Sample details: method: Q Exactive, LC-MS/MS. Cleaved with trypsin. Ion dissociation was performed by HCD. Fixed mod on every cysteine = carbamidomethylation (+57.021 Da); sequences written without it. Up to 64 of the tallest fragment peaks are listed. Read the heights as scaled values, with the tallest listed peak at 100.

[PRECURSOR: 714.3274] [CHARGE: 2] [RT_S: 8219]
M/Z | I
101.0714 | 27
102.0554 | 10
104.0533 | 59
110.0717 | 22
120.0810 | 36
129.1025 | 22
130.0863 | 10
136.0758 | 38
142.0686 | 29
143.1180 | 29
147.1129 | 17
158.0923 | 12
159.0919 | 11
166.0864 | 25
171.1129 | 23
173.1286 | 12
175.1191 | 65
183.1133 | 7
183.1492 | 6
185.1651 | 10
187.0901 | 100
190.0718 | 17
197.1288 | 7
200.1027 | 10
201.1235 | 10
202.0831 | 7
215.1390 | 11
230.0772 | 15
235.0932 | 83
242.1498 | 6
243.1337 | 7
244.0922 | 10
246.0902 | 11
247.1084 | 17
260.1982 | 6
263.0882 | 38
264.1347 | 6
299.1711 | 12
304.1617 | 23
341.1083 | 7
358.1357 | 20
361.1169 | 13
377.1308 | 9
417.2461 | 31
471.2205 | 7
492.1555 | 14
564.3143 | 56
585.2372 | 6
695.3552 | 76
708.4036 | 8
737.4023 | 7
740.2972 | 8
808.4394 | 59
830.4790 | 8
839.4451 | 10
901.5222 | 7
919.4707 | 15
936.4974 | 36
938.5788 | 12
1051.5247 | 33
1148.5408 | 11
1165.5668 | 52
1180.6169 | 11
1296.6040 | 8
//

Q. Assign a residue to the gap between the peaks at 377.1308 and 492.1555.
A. A difference of 115.0247 is observed; it matches aspartate (D), residue mass 115.0269.

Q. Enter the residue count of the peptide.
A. 11 amino acid residues.

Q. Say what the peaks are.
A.
101.0714,immonium Q
102.0554,immonium E
104.0533,immonium M
120.0810,immonium F
158.0923,y1-NH3
175.1191,y1
202.0831,internal ND-CO
215.1390,internal LE-CO
230.0772,internal ND
235.0932,a2
242.1498,internal QL
243.1337,internal LE
244.0922,internal DQ
246.0902,internal MN
263.0882,b2
304.1617,y2
358.1357,internal NDQ
361.1169,internal MND
377.1308,b3
417.2461,y3
471.2205,internal NDQL
492.1555,b4
564.3143,y4
695.3552,y5
808.4394,y6
919.4707,y7-NH3
936.4974,y7
1051.5247,y8
1148.5408,y9-NH3
1165.5668,y9
1296.6040,y10

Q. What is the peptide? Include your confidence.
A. MMNDQLMFLER, firm, 99%

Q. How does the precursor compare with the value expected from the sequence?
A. A theoretical m/z of 714.3276 puts the error at -0.3 ppm.

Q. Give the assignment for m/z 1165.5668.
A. m/z 1165.5668, ion y9, the last 9 residues (NDQLMFLER), charge 1+.

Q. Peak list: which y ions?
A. y1, y2, y3, y4, y5, y6, y7, y8, y9 and y10.

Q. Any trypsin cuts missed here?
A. No.